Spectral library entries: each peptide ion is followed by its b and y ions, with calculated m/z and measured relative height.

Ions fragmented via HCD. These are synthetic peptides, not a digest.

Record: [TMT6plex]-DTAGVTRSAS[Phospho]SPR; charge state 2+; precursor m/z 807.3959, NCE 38
175.119 44 y1
272.172 92 y2
345.197 100 b1
359.204 43 y3
446.245 36 b2
517.282 23 b3
544.799 12 b9(2+)
574.303 18 b4
673.372 39 b5
774.419 14 b6
930.521 11 b7
1088.590 8 b9

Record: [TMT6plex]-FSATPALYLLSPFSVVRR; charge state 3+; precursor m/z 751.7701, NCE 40
175.119 32 y1
331.220 2 y2
377.239 10 b1
430.288 2 y3
430.759 16 y7(2+)
464.271 11 b2
474.275 12 y8(2+)
529.357 1 y4
530.817 3 y9(2+)
535.308 20 b3
587.359 4 y10(2+)
616.389 3 y5
636.355 73 b4
668.890 3 y11(2+)
725.432 1 y12(2+)
733.408 1 b5
763.457 3 y6
804.445 100 b6
809.477 6 y14(2+)
860.001 1 y15(2+)
860.510 21 y7
895.520 1 y16(2+)
917.529 78 b7
939.036 3 y17(2+)
947.542 18 y8
1040.096 4 b17(2+)
1060.626 11 y9
1080.593 28 b8
1173.710 5 y10
1193.677 7 b9
1306.761 2 b10
1336.774 3 y11
1617.948 1 y14

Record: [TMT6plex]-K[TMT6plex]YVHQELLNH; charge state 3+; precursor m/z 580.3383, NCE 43
156.077 100 y1
270.120 11 y2
294.218 8 b1(2+)
375.749 15 b2(2+)
425.284 30 b3(2+)
493.813 56 b4(2+)
557.842 43 b5(2+)
587.428 10 b1
622.364 56 b6(2+)
678.906 9 b7(2+)
750.491 9 b2
849.560 11 b3
986.619 4 b4

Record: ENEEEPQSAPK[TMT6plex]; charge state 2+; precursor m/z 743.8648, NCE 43
244.093 12 b2
373.135 7 b3
376.276 16 y1
473.328 100 y2
502.178 2 b4
544.366 13 y3
631.398 23 y4
759.456 3 y5
856.509 21 y6

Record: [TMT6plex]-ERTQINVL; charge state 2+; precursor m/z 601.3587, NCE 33
132.102 4 y1
231.170 8 y2
345.213 2 y3
359.213 5 b1
372.714 8 b4(2+)
429.256 6 b5(2+)
486.277 100 b6(2+)
515.314 3 b2
535.811 67 b7(2+)
616.362 2 b3
744.420 3 b4
843.505 4 y7
857.504 5 b5
971.547 13 b6
1070.616 1 b7

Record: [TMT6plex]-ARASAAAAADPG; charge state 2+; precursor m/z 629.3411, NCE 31
173.092 23 y2
288.119 5 y3
414.748 2 b7(2+)
450.267 4 b8(2+)
485.785 5 b9(2+)
543.299 100 b10(2+)
591.825 2 b11(2+)
828.489 1 b7
899.526 2 b8
970.563 4 b9
1085.590 14 b10

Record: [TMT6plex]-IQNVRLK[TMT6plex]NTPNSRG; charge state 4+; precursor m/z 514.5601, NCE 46
232.140 7 y2
265.638 13 y5(2+)
316.162 4 y6(2+)
319.172 15 y3
343.254 85 b1
420.766 19 b5(2+)
433.215 23 y4
437.627 7 b7(3+)
471.313 89 b2
475.642 37 b8(3+)
490.962 3 y11(3+)
509.324 20 b9(3+)
528.976 4 y12(3+)
530.268 100 y5
551.812 21 y8(2+)
571.662 12 y13(3+)
579.689 22 b11(3+)
585.356 97 b3
608.354 40 y9(2+)
608.700 20 b12(3+)
631.316 24 y6
684.424 22 b4
745.359 28 y7
792.960 6 y12(2+)
856.990 8 y13(2+)
953.609 7 b6

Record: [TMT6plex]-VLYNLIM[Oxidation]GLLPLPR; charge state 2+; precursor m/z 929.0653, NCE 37
175.119 11 y1
272.172 23 y2
329.239 100 b1
442.323 73 b2
482.309 38 y4
595.393 10 y5
605.386 40 b3
708.477 3 y6
719.429 51 b4
765.498 26 y7
832.513 54 b5
912.534 6 y8
945.597 34 b6
1025.618 5 y9
1092.632 2 b7
1138.702 4 y10
1149.654 6 b8
1252.745 4 y11
1262.738 6 b9
1375.822 4 b10
1415.808 7 y12
1528.892 5 y13

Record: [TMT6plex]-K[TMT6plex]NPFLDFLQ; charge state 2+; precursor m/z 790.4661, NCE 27
147.076 7 y1
260.160 6 y2
407.229 1 y3
473.300 5 b4(2+)
522.256 1 y4
529.842 11 b5(2+)
587.355 53 b6(2+)
660.889 50 b7(2+)
701.471 5 b2
717.431 100 b8(2+)
879.461 3 y7
945.592 2 b4
1058.676 3 b5
1173.703 3 b6
1320.772 2 b7
1433.856 2 b8

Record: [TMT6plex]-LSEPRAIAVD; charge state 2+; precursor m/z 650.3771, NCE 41
134.045 2 y1
233.113 11 y2
304.150 2 y3
343.254 36 b1
406.745 31 b5(2+)
430.286 35 b2
442.264 10 b6(2+)
498.806 14 b7(2+)
534.324 33 b8(2+)
559.329 100 b3
583.858 11 b9(2+)
644.373 2 y6
656.382 4 b4
741.425 75 y7
870.468 2 y8
883.520 1 b6
957.500 12 y9
1067.641 2 b8

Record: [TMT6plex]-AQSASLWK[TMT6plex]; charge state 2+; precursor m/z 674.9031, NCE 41
301.207 56 b1
376.276 82 y1
429.266 48 b2
516.298 44 b3
562.355 76 y2
587.335 46 b4
674.367 100 b5
762.471 29 y4
787.451 52 b6
833.508 18 y5
920.540 22 y6
973.530 17 b7
1048.599 15 y7

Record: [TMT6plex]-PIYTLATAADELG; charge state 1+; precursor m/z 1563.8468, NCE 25
440.307 27 b2
603.370 26 b3
704.418 30 b4
817.502 64 b5
888.539 85 b6
989.587 89 b7
1060.624 59 b8
1131.661 66 b9
1246.688 72 b10
1375.731 91 b11
1488.815 100 b12